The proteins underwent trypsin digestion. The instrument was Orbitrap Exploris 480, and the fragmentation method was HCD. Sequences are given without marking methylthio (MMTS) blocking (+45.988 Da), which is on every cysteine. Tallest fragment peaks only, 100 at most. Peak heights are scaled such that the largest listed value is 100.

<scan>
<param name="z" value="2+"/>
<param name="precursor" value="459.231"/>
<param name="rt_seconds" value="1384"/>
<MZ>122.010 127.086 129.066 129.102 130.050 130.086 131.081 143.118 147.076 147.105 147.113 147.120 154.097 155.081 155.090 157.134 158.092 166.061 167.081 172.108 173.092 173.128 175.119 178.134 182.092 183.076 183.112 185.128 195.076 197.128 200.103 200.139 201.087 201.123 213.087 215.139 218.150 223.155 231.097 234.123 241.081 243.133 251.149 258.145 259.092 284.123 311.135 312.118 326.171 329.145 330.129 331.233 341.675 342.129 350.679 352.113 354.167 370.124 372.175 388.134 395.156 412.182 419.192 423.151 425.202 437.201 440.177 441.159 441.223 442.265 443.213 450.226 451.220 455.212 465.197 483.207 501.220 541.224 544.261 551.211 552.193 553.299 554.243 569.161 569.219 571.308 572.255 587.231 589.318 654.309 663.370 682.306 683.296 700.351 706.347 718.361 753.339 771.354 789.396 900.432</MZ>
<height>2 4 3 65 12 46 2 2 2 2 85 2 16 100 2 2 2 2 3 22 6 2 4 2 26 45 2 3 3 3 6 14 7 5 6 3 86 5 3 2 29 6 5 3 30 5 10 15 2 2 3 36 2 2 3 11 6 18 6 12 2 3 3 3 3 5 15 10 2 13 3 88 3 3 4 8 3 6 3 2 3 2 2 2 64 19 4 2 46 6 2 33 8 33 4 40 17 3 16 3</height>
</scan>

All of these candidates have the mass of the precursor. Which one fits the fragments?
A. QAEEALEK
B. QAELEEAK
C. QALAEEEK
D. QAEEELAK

The peptide is QAEEELAK (D). Compare the matched b and y ions: 7 for A, 8 for B, 5 for C and 10 for D.

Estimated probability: 99%
Peaks accounted for:
450.226,precursor-H2O²⁺
218.150,y2
147.113,y1
129.102,y1-H2O
569.219,b5-H2O
130.086,y1-NH3
589.318,y5
183.076,b2-NH3
718.361,y6
331.233,y3
700.351,y6-H2O
682.306,b6-H2O
259.092,internal EE
241.081,internal EE-H2O
182.092,b2-H2O
172.108,a2
571.308,y5-H2O
370.124,internal EEE-H2O
753.339,b7-H2O
789.396,y7
440.177,b4-H2O
312.118,b3-NH3
200.139,y2-H2O
442.265,y4-H2O
388.134,internal EEE
441.159,b4-NH3
311.135,b3-H2O
201.087,internal AE
173.092,internal AE-CO
354.167,internal EEL-H2O
200.103,b2
372.175,internal EEL
243.133,internal EL
201.123,y2-NH3
215.139,internal EL-CO
330.129,internal AEE
443.213,internal EELA
771.354,b7
350.679,y6-H2O²⁺
501.220,internal EEEL
231.097,internal EE-CO
185.128,internal LA
157.134,internal LA-CO
329.145,b3
587.231,b5